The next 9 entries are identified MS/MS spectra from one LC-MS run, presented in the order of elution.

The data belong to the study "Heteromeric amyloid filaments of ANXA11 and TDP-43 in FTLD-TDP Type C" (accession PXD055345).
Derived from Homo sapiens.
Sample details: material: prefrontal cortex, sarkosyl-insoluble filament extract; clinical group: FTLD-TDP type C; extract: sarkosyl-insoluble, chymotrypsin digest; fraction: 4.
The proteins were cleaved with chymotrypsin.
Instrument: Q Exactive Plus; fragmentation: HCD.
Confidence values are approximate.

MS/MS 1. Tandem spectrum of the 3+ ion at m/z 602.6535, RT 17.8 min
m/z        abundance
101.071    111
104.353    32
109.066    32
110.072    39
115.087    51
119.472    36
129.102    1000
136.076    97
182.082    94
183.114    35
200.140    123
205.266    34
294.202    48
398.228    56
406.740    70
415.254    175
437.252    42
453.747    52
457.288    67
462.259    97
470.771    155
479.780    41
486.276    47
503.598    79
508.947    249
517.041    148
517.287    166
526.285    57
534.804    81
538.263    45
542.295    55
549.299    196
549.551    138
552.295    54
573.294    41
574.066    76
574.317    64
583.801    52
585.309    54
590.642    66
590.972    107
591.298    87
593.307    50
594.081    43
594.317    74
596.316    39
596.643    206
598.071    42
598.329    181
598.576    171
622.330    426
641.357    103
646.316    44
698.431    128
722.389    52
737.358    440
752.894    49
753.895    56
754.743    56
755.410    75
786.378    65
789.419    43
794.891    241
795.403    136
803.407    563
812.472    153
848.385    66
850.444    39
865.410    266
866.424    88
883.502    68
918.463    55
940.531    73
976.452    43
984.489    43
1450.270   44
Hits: {"AKTRLQNQQN(+0.98)GQRVY at M+1": "fairly high"}
Chemical formula: C75H125N27O25
Theoretical neutral mass: 1803.9340 Da
Source protein: Mitochondrial glutamate carrier 1 (SLC25A22, Q9H936)
Order taken from the database: A1-K2, L5-Q6, G11-Q12, R13-V14
Fragment matches: 182.082: y1; 437.252: y3; 622.330: y5; 737.358: y6; 865.410: y7; 752.894: y12²⁺; 803.407: y13²⁺; 200.140: b2; 457.288: b4; 698.431: b6; 812.472: b7; 406.740: b7²⁺; 940.531: b8; 470.771: b8²⁺; 534.804: b9²⁺; 848.385: y7-NH3; 976.452: y8-NH3; 794.891: y13-NH3²⁺; 183.114: b2-NH3; 398.228: b7-NH3²⁺; 462.259: b8-NH3²⁺; 526.285: b9-NH3²⁺; 583.801: b10-NH3²⁺; 753.895: b13-H2O²⁺; 596.316: precursor-H2O³⁺; 596.643: precursor-NH3³⁺; 101.071: Q immonium; 136.076: Y immonium

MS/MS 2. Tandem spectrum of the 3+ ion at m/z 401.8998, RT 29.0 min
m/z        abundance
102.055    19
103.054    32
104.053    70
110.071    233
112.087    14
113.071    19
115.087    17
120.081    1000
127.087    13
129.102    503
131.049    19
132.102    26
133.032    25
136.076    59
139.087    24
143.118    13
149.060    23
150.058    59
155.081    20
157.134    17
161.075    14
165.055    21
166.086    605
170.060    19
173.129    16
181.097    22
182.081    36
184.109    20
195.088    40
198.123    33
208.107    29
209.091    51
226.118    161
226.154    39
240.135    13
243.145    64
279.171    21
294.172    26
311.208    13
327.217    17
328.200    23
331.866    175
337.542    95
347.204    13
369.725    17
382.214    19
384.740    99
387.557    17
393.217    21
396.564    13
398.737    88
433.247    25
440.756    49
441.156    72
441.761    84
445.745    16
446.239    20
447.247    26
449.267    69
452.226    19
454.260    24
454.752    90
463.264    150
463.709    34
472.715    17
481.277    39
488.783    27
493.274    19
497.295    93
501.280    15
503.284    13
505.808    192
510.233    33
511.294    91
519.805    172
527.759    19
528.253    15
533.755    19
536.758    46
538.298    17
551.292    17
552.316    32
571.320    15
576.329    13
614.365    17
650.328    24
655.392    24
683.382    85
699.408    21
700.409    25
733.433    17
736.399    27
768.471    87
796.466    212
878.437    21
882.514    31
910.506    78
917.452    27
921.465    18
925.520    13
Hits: {"KNPKERTALF": "high"}
Chemical formula: C54H90N16O15
Theoretical neutral mass: 1202.6772 Da
Source protein: Structural maintenance of chromosomes protein 1A (SMC1A, Q14683)
Order taken from the database: P3-K4, E5-A8
Fragment matches: 166.086: y1; 279.171: y2; 736.399: y6; 481.277: y8²⁺; 538.298: y9²⁺; 243.145: b2; 925.520: b8; 463.264: b8²⁺; 519.805: b9²⁺; 433.247: y4-H2O; 226.118: b2-NH3; 113.071: b2-H2O²⁺; 454.260: b8-H2O²⁺; 454.752: b8-NH3²⁺; 511.294: b9-NH3²⁺; 683.382: int(PKERTA); 102.055: E immonium; 112.087: R-NH3 immonium; 120.081: F immonium

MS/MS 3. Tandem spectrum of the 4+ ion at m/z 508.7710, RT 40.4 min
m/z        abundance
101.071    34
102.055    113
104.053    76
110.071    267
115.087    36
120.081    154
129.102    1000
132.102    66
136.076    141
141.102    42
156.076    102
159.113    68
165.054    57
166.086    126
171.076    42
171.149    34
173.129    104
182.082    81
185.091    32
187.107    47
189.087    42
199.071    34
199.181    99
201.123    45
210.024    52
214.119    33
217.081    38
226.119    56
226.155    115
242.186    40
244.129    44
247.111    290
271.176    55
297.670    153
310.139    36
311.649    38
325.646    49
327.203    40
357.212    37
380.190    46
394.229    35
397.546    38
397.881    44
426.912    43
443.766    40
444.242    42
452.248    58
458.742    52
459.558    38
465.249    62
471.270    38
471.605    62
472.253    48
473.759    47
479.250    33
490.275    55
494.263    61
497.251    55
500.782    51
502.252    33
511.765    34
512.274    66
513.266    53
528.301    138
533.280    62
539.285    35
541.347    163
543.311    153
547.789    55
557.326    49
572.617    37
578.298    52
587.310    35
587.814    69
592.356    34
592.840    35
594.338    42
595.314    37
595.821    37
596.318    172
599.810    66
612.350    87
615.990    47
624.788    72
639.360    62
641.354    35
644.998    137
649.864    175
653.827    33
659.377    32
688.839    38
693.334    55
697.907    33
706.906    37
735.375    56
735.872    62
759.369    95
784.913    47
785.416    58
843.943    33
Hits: {"VSLKDIKNSKC(+57.02)PEGTKPM": "high"}
Chemical formula: C86H150N24O28S2
Theoretical neutral mass: 2031.0493 Da
Source protein: Ribosome production factor 2 homolog (RPF2, Q9H7B2)
Order taken from the database: K4-D5, N8-K10, P12-E13, G14-K16, P17-M18
Fragment matches: 247.111: y2; 533.280: y5; 759.369: y7; 380.190: y7²⁺; 624.788: y11²⁺; 688.839: y12²⁺; 459.558: y12³⁺; 497.251: y13³⁺; 578.298: y15³⁺; 615.990: y16³⁺; 644.998: y17³⁺; 187.107: b2; 543.311: b5; 557.326: b10²⁺; 639.360: b6-NH3; 159.113: a2; 102.055: E immonium; 104.053: M immonium

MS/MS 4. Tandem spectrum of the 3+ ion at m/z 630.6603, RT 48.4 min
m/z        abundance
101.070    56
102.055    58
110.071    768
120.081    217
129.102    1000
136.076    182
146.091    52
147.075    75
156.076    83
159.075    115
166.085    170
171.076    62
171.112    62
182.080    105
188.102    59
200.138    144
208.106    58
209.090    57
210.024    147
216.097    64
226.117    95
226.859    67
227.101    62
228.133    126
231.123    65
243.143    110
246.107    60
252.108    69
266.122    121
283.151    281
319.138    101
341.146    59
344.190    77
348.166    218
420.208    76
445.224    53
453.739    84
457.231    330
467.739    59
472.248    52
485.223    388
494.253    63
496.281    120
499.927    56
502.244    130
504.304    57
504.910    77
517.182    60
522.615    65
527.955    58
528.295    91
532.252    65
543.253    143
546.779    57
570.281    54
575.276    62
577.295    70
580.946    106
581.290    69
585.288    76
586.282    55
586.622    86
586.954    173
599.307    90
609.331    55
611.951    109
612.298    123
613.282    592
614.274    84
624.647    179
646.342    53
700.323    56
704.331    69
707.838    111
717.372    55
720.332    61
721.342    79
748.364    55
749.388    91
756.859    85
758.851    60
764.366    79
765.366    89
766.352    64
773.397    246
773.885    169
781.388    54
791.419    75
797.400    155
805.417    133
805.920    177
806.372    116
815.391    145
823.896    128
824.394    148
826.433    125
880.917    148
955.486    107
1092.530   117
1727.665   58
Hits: {"KNTPENLHEMAKHNLL at M+1": "fairly high"}
Chemical formula: C81H133N25O25S
Theoretical neutral mass: 1887.9625 Da
Source protein: Endoribonuclease LACTB2 (LACTB2, Q53H82)
Order taken from the database: P4-E5, N6-L7, M10-K12, H13-L16
Fragment matches: 496.281: y4; 955.486: y8; 1092.530: y9; 546.779: y9²⁺; 773.397: y13²⁺; 823.896: y14²⁺; 880.917: y15²⁺; 243.143: b2; 344.190: b3; 570.281: b5; 797.400: b7; 467.739: b8²⁺; 532.252: b9²⁺; 815.391: y14-NH3²⁺; 226.117: b2-NH3; 756.859: b13-H2O²⁺; 624.647: precursor-NH3³⁺; 102.055: E immonium; 110.071: H immonium; 824.394: y14²⁺ iso1

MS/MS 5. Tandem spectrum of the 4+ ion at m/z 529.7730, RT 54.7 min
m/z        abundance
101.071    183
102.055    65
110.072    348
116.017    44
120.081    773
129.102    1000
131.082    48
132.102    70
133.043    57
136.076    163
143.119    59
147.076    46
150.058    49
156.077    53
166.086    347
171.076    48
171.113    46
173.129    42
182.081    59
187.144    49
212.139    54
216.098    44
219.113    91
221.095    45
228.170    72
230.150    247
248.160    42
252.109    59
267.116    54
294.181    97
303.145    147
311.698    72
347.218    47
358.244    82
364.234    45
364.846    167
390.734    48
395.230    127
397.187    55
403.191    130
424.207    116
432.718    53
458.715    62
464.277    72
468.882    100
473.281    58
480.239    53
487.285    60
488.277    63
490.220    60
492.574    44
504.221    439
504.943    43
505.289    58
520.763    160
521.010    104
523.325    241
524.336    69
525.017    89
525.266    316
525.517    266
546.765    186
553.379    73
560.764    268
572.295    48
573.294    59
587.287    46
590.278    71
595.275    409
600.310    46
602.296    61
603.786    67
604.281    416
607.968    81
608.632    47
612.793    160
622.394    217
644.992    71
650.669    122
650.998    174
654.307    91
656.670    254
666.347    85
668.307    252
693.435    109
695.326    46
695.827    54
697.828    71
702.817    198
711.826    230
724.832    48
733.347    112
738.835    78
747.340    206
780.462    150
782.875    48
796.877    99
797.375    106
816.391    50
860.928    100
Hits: {"ERRFEEC(+57.02)ISQSAVKTKF at M+1": "high"}
Chemical formula: C91H147N27O29S
Theoretical neutral mass: 2114.0579 Da
Source protein: Mitofusin-2 (MFN2, O95140)
Order taken from the database: E1-E6
Fragment matches: 166.086: y1; 294.181: y2; 395.230: y3; 523.325: y4; 622.394: y5; 311.698: y5²⁺; 693.435: y6; 347.218: y6²⁺; 780.462: y7; 390.734: y7²⁺; 424.207: b6²⁺; 504.221: b7²⁺; 560.764: b8²⁺; 604.281: b9²⁺; 403.191: b9³⁺; 668.307: b10²⁺; 711.826: b11²⁺; 747.340: b12²⁺; 796.877: b13²⁺; 860.928: b14²⁺; 607.968: b15³⁺; 650.669: b16³⁺; 572.295: b4-NH3; 595.275: b9-H2O²⁺; 702.817: b11-H2O²⁺; 738.835: b12-NH3²⁺; 102.055: a1; 525.017: precursor-H2O⁴⁺; 525.266: precursor-NH3⁴⁺; 143.119: int(AV-CO); 171.113: int(AV); 212.139: int(KT-H2O); 216.098: int(SQ); 228.170: int(VK); 230.150: int(KT); 358.244: int(KTK); 101.071: Q immonium; 120.081: F immonium; 133.043: C(cam) immonium; 525.517: precursor-NH3⁴⁺ iso1; 573.294: b4-NH3 iso1; 650.998: b16³⁺ iso1; 797.375: b13²⁺ iso1

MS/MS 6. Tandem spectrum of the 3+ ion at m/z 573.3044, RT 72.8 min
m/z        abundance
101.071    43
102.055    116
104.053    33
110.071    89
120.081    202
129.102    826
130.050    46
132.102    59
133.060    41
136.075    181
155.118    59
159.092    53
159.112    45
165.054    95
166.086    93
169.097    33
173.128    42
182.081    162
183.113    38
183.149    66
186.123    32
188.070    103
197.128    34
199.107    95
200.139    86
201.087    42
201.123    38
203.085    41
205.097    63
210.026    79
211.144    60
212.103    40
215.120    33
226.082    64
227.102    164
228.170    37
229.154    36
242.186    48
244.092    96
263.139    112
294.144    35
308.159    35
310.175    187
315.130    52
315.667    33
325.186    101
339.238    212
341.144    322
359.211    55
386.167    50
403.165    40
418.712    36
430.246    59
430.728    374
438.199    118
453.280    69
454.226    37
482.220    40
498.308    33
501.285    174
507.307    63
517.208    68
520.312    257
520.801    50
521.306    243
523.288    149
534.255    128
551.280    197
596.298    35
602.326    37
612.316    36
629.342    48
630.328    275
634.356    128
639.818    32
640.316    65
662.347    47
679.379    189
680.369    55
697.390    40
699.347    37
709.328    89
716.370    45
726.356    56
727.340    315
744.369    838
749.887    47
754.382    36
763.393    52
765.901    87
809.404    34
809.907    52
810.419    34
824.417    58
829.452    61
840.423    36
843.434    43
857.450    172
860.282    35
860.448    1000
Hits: {"KVMAAENIPENPLKY at M+1": "high"}
Chemical formula: C77H125N19O23S
Theoretical neutral mass: 1715.8916 Da
Source protein: Signal transducer and activator of transcription 1-alpha/beta (STAT1, P42224)
Order taken from the database: K1-V2, P12-L13
Fragment matches: 182.081: y1; 310.175: y2; 520.312: y4; 634.356: y5; 763.393: y6; 860.448: y7; 430.728: y7²⁺; 228.170: b2; 359.211: b3; 430.246: b4; 501.285: b5; 630.328: b6; 315.667: b6²⁺; 744.369: b7; 857.450: b8; 211.144: b2-NH3; 612.316: b6-H2O; 726.356: b7-H2O; 727.340: b7-NH3; 840.423: b8-NH3; 716.370: a7; 829.452: a8; 199.107: int(PE-CO); 201.087: int(AE); 203.085: int(MA); 212.103: int(NP); 226.082: int(EN-H2O); 227.102: int(PE); 242.186: int(LK); 244.092: int(EN); 315.130: int(AEN); 325.186: int(NIP); 339.238: int(PLK); 341.144: int(PEN); 386.167: int(AAEN); 403.165: int(MAAE); 438.199: int(PENP); 453.280: int(NPLK); 454.226: int(ENIP); 551.280: int(PENPL); 679.379: int(PENPLK); 102.055: E immonium; 104.053: M immonium; 136.075: Y immonium

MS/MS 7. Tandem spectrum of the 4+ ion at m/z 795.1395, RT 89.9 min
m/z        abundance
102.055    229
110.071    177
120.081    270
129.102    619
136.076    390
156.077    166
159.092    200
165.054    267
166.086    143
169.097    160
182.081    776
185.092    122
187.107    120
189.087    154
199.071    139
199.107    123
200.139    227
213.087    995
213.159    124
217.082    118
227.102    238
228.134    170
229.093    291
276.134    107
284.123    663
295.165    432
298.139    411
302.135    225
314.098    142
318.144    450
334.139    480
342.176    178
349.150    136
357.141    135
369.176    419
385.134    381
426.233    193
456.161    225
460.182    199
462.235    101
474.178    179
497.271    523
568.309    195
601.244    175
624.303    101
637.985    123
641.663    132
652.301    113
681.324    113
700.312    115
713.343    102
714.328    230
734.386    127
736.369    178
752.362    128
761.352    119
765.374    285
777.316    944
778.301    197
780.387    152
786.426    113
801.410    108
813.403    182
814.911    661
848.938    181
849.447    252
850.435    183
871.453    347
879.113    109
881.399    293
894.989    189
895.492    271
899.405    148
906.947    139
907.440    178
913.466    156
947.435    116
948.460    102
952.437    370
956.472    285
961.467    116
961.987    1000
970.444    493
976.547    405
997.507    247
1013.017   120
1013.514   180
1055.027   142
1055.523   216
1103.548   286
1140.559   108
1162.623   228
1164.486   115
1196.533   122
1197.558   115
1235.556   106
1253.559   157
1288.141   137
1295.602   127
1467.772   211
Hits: {"ESDAAKPAEAPDAPEAASPAHWPRESLVLY at M+2": "fairly high"}
Chemical formula: C141H211N37O47
Theoretical neutral mass: 3174.5258 Da
Source protein: Ganglioside-induced differentiation-associated protein 1-like 1 (GDAP1L1, Q96MZ0)
Order taken from the database: E1-S2, D3-A5, K6-E9, A16-S18, P19-H21, P23-V28
Fragment matches: 182.081: y1; 295.165: y2; 976.547: y8; 1162.623: y9; 1467.772: y12; 734.386: y12²⁺; 848.938: y15²⁺; 913.466: y16²⁺; 961.987: y17²⁺; 641.663: y17³⁺; 997.507: y18²⁺; 1055.027: y19²⁺; 1103.548: y20²⁺; 217.082: b2; 474.178: b5; 899.405: b9; 970.444: b10; 1253.559: b13; 199.071: b2-H2O; 314.098: b3-H2O; 385.134: b4-H2O; 681.324: b7-H2O; 752.362: b8-H2O; 881.399: b9-H2O; 952.437: b10-H2O; 1235.556: b13-H2O; 102.055: a1; 189.087: a2; 284.123: int(APD); 298.139: int(PAE); 369.176: int(PAEA); 426.233: int(KPAE); 110.071: H immonium; 136.076: Y immonium; 159.092: W immonium; 849.447: y15²⁺ iso1; 1055.523: y19²⁺ iso1

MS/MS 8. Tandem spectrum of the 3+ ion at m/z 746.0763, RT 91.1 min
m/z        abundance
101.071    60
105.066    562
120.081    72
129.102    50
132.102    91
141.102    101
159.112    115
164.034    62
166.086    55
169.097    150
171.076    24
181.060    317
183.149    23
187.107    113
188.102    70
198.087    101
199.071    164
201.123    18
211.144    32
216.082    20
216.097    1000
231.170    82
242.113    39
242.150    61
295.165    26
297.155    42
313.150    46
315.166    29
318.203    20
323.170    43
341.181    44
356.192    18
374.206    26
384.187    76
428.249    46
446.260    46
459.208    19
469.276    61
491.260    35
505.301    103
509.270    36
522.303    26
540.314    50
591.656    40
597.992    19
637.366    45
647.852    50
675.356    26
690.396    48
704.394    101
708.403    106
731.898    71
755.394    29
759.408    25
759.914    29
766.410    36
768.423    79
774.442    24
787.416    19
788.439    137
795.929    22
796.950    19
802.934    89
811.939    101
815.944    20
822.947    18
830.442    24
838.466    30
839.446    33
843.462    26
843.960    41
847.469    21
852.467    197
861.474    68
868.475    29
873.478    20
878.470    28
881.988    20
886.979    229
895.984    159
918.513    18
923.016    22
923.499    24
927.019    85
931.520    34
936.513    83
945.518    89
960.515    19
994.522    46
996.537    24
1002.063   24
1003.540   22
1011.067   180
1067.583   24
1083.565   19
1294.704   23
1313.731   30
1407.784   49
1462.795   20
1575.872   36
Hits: {"SQPAPGSVKAPAKTEDLIQSVL": "fairly high"}
Chemical formula: C98H166N26O33
Theoretical neutral mass: 2235.2111 Da
Source protein: 1-phosphatidylinositol 4,5-bisphosphate phosphodiesterase beta-1 (PLCB1, Q9NQ66)
Order taken from the database: S1-Q2, P5-A10, P11-L17
Fragment matches: 132.102: y1; 231.170: y2; 318.203: y3; 446.260: y4; 1313.731: y12; 927.019: y18²⁺; 1011.067: y20²⁺; 216.097: b2; 313.150: b3; 384.187: b4; 923.499: b10; 839.446: b17²⁺; 895.984: b18²⁺; 1003.540: b20²⁺; 428.249: y4-H2O; 918.513: y18-NH3²⁺; 1002.063: y20-H2O²⁺; 198.087: b2-H2O; 199.071: b2-NH3; 830.442: b17-H2O²⁺; 886.979: b18-H2O²⁺; 994.522: b20-H2O²⁺; 188.102: a2; 356.192: a4; 242.113: int(PGS); 297.155: int(QPA); 315.166: int(QSV); 323.170: int(PAPG); 341.181: int(PGSV); 459.208: int(TEDL); 469.276: int(PGSVK); 509.270: int(PAPGSV); 540.314: int(PGSVKA); 101.071: Q immonium

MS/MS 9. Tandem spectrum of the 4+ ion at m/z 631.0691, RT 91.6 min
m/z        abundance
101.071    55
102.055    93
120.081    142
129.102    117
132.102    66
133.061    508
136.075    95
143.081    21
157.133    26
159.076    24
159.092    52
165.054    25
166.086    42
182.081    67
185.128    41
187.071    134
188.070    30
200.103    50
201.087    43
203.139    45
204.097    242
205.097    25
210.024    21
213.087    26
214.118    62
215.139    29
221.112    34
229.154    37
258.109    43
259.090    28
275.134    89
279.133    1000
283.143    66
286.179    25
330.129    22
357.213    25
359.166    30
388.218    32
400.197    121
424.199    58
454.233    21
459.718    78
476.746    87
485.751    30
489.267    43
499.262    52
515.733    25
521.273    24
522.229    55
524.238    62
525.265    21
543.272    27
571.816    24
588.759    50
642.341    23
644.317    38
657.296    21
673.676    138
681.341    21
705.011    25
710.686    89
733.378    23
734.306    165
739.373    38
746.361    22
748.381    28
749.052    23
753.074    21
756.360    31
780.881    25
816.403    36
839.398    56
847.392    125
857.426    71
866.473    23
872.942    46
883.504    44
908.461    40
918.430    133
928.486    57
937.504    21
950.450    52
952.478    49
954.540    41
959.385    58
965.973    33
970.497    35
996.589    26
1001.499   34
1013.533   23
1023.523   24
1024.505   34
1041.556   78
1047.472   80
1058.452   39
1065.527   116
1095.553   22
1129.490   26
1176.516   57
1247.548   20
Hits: {"SRDYPDLAEEAGKKALADAQIPY": "high"}
Chemical formula: C111H173N29O38
Theoretical neutral mass: 2520.2496 Da
Source protein: Sterol carrier protein 2 (SCP2, P22307)
Order taken from the database: S1-D3, P5-D6, G12-K14
Fragment matches: 182.081: y1; 279.133: y2; 359.166: b3; 522.229: b4; 734.306: b6; 847.392: b7; 424.199: b7²⁺; 918.430: b8; 459.718: b8²⁺; 1047.472: b9; 524.238: b9²⁺; 1176.516: b10; 588.759: b10²⁺; 1247.548: b11; 780.881: b14²⁺; 816.403: b15²⁺; 872.942: b16²⁺; 908.461: b17²⁺; 965.973: b18²⁺; 644.317: b18³⁺; 1001.499: b19²⁺; 1065.527: b20²⁺; 710.686: b20³⁺; 748.381: b21³⁺; 258.109: int(EAG); 330.129: int(AEE); 101.071: Q immonium; 102.055: E immonium; 136.075: Y immonium